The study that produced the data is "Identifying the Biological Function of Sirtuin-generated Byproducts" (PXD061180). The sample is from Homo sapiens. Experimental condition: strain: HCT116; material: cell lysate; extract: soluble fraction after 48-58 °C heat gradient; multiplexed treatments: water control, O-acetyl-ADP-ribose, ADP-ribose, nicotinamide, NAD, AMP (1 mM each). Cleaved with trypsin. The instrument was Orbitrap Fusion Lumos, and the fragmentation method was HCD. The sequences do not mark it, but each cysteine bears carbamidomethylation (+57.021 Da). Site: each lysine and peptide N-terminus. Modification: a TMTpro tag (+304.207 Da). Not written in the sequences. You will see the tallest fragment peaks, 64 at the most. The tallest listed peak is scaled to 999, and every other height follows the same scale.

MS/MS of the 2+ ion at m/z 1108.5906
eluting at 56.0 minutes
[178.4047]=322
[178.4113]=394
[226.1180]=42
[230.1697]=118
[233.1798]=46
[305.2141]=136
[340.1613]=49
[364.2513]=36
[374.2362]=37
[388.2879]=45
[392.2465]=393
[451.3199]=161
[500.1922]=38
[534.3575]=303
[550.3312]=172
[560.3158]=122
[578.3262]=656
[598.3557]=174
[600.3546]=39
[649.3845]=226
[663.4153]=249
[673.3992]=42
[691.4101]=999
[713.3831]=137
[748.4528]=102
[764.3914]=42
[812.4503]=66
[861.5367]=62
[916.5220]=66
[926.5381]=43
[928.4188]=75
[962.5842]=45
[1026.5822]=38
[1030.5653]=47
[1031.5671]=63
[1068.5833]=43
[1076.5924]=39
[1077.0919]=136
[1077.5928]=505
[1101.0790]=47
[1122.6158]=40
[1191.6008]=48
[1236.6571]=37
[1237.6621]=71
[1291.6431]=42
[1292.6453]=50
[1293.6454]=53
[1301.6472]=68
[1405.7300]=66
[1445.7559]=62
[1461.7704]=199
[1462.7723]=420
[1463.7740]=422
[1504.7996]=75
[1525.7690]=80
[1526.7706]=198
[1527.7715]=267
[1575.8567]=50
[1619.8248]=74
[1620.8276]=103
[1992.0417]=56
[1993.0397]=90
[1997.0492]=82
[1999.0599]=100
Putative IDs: {"SWLPQNCTLVDM[Oxidation]K": "confident, 99%"}
Modified residues: oxidation on M12
Bonds covered: 11 of 12
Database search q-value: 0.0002
From protein: Bifunctional phosphoribosylaminoimidazole carboxylase/phosphoribosylaminoimidazole succinocarboxamide synthetase (PAICS, P22234)
Position in protein: 179-191
Taxon: Homo sapiens
Order not shown by the fragments: P4-Q5
Fragment ions: 451.3199 (y1) | 598.3557 (y2) | 713.3831 (y3) | 812.4503 (y4) | 1026.5822 (y6) | 1525.7690 (y10) | 392.2465 (b1) | 578.3262 (b2) | 691.4101 (b3) | 916.5220 (b5) | 1030.5653 (b6) | 1291.6431 (b8) | 534.3575 (y2-CH4SO) | 649.3845 (y3-CH4SO) | 748.4528 (y4-CH4SO) | 861.5367 (y5-CH4SO) | 962.5842 (y6-CH4SO) | 1122.6158 (y7-CH4SO) | 1236.6571 (y8-CH4SO) | 1461.7704 (y10-CH4SO) | 1620.8276 (y11-H2O) | 560.3158 (b2-H2O) | 673.3992 (b3-H2O) | 364.2513 (a1) | 550.3312 (a2) | 663.4153 (a3) | 1076.5924 (precursor-CH4SO++) | 340.1613 (int. PQN) | 500.1922 (int. PQNC) | 305.2141 (intact tag) | 1292.6453 (b8 isotope) | 1293.6454 (b8 2nd isotope)